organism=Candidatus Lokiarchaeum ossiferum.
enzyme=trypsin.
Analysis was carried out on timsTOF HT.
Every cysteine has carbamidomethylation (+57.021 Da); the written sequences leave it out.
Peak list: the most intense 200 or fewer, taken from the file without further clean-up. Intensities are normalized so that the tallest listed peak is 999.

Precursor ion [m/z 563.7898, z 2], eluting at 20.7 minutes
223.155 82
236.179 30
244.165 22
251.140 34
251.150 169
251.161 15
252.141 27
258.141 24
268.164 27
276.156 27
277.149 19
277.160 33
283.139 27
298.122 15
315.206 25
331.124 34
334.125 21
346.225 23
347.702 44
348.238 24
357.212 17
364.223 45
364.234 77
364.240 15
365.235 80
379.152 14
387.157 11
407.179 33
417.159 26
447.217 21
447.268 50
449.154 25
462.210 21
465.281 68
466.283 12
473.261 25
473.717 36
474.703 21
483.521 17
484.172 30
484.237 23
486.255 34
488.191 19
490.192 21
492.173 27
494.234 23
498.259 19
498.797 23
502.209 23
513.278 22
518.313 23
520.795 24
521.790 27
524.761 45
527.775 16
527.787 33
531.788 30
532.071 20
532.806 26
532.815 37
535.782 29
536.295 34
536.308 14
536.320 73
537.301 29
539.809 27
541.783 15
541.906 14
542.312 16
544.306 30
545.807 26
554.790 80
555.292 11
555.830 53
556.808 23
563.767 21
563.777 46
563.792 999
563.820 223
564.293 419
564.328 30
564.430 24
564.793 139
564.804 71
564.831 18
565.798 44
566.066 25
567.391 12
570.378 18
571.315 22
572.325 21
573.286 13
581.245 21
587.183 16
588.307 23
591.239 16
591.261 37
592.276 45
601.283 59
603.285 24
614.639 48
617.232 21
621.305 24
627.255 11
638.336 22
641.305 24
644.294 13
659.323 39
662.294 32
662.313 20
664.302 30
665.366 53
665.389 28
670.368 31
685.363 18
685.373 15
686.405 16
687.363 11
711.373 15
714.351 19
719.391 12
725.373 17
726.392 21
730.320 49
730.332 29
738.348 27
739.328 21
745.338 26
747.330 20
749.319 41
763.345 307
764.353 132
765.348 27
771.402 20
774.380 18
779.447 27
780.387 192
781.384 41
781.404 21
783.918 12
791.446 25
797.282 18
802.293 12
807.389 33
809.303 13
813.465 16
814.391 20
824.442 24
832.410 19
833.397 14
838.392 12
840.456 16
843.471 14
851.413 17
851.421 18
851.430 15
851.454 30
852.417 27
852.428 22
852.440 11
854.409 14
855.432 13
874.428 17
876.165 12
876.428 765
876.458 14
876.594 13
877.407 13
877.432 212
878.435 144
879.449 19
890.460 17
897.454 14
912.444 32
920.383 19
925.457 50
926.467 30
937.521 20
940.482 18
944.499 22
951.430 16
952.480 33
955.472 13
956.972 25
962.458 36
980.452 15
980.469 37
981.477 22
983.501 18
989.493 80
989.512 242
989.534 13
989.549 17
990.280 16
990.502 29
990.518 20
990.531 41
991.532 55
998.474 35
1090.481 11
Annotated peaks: y2 at 276.156, y5 at 591.261, y6 at 662.294, y7 at 763.345, y8 at 876.428, y9 at 989.512, b2 at 251.150, b3 at 364.234, b4 at 465.281, b5 at 536.320, b6 at 665.366, b7 at 780.387, b8 at 851.421, b9 at 980.469, y7-H2O at 745.338, y9-H2O^2 at 486.255, b3-H2O at 346.225, b4-H2O at 447.268, b5-H2O at 518.313, b9-H2O at 962.458, a2 at 223.155, parent-H2O^2 at 554.790, parent^2 at 563.792, internal TAED at 417.159, b4 13C at 466.283, parent-H2O^2 13C at 555.292, parent^2 13C at 564.293, parent^2 13C2 at 564.793, y7 13C at 764.353, b7 13C at 781.384, b9 13C at 981.477
First choice: HLITAEDAEK
Estimated confidence: near certain, 99%
PTMs: none | Theoretical neutral mass: 1125.5666 Da | Mass error: -1.4 ppm | Cleavages seen: 9 of 9 | Species: Candidatus Lokiarchaeum | Neutral mass: 1125.565 Da | Order not shown by the fragments: none